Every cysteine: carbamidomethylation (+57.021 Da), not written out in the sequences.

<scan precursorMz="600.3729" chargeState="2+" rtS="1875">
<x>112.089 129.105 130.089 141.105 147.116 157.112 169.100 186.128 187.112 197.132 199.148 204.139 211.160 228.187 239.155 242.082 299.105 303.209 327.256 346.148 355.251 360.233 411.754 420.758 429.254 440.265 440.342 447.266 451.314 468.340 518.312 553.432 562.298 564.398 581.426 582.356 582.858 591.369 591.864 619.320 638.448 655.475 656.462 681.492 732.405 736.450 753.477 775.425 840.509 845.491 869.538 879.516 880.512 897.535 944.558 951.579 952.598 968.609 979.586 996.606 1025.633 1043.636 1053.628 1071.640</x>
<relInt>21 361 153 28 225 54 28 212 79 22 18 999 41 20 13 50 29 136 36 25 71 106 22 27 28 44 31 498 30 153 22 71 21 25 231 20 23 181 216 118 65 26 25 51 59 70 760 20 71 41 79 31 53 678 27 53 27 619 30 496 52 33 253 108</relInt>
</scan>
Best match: KLLLIGDSGVGK (45%); else KLLIIGDSGVGK (45%)
Leucine and isoleucine cannot be told apart here.
Neutral mass: 1198.731 Da
Peak assignments (best match):
- 411.754: b8-H2O++
- 420.758: b8++
- 429.254: y5-H2O
- 440.265: b9-H2O++
- 518.312: b11-H2O++
- 564.398: b5-NH3
- 581.426: b5
- 591.369: precursor-H2O++
- 591.864: precursor-NH3++
- 638.448: b6
- 736.450: b7-NH3
- 753.477: b7
- 840.509: b8
- 869.538: a9
- 879.516: b9-H2O
- 880.512: b9-NH3
- 897.535: b9
- 968.609: a10
- 979.586: b10-NH3
- 996.606: b10
- 1025.633: a11
- 1053.628: b11
- 1071.640: y11

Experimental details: The sample was sourced from Homo sapiens. For these spectra the fragmentation method was HCD.